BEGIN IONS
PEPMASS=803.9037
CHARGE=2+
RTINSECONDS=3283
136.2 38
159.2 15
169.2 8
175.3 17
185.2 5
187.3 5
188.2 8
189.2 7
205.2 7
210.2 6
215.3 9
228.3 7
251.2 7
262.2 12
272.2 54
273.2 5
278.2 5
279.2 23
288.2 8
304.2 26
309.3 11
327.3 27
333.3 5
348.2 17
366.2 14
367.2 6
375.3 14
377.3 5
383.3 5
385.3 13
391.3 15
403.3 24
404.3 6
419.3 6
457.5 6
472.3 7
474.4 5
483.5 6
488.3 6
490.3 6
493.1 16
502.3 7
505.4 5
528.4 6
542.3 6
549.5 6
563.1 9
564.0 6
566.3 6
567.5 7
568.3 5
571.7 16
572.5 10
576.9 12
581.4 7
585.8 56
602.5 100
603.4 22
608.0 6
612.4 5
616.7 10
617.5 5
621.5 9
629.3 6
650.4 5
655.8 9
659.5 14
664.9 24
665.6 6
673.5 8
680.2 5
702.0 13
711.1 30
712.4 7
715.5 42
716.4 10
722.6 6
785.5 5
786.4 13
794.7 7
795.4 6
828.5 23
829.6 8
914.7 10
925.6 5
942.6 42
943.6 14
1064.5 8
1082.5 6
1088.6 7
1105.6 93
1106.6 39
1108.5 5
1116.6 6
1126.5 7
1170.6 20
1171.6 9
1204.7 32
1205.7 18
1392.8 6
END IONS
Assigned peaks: 136.2 (Imm-Y) | 175.3 (y1+) | 187.3 (a2+) | 215.3 (b2+) | 272.2 (b3+) | 304.2 (y2+) | 375.3 (a4+) | 385.3 (b4-H2O+) | 391.3 (y3+) | 403.3 (b4+) | 404.3 (b4+ isotope) | 488.3 (y4-NH3+) | 502.3 (b5+) | 505.4 (y4+) | 602.5 (y5+) | 603.4 (y5+ isotope) | 659.5 (y11-H2O++) | 715.5 (y6+) | 716.4 (y6+ isotope) | 828.5 (y7+) | 829.6 (y7+ isotope) | 925.6 (y8-NH3+) | 942.6 (y8+) | 943.6 (y8+ isotope) | 1088.6 (y9-NH3+) | 1105.6 (y9+) | 1106.6 (y9+ isotope) | 1204.7 (y10+) | 1205.7 (y10+ isotope) | 1392.8 (y12+)
Interpretation: VDGMVYNLLPNSER (very high, 99%)
PTMs: none; Monoisotopic mass: 1605.7821 Da; Precursor mass error: +6.7 ppm; Share of listed intensity explained: 52%; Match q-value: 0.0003; Protein: Uncharacterized protein (30M24.380, Q586P5); Protein positions: 779-792; Protein's organism: Trypanosoma brucei

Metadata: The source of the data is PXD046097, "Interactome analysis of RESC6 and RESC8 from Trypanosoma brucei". The analysed material came from Trypanosoma brucei. Proteolysis: trypsin. Recorded with HCD fragmentation (instrument: Orbitrap Fusion Lumos). Fragments were measured at unit resolution, so match them within 0.5 m/z.